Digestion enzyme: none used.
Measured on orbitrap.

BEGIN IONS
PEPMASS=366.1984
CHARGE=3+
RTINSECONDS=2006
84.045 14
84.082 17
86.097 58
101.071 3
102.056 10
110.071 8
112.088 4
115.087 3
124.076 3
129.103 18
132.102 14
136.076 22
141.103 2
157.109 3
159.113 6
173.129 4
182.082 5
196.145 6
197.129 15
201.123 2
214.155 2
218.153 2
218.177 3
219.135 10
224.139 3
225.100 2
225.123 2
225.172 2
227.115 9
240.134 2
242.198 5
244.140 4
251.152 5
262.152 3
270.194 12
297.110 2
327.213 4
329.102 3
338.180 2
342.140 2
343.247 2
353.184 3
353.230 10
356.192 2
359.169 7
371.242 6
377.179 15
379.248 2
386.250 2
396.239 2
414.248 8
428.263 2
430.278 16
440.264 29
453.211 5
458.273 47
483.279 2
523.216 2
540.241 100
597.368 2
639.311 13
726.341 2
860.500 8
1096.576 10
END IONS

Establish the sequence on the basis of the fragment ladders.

The precursor, m/z 366.1984 with charge state 3+, has neutral mass 1095.573 Da.

Take water plus a proton (19.018) as the start and read the y series from the C-terminus:
y1 182.082: +163.064 = Y
y2 297.110: +115.028 = D
y3 453.211: +156.101 = R
y4 540.241: +87.030 = S
y5 639.311: +99.070 = V
y6 726.341: +87.030 = S
Intact peptide (MH+) less the final y ion: 370.24 = an unresolved gap

Series: b; read from: N-terminus; start: a proton (1.007):
b2 270.194: +269.187 = a gap consistent with L/I + R
b3 371.242: +101.048 = T
b4 458.273: +87.031 = S

From these steps alone: <269.187>TSVSRDY.

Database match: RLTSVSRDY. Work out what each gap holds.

The gap of 269.187 is RL, calculated 269.185.
Whole peptide: calculated 1095.567 Da, measured 1095.573.

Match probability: 0.99
Explained peaks: 86.097 imm L/I | 112.088 imm R-NH3 | 136.076 imm Y | 182.082 y1 | 242.198 a2 | 244.140 int(SR) | 270.194 b2 | 297.110 y2 | 343.247 a3 | 353.230 b3-H2O | 359.169 int(SRD) | 371.242 b3 | 430.278 a4 | 440.264 b4-H2O | 453.211 y3 | 458.273 b4 | 523.216 y4-NH3 | 540.241 y4 | 639.311 y5 | 726.341 y6 | 1096.576 precursor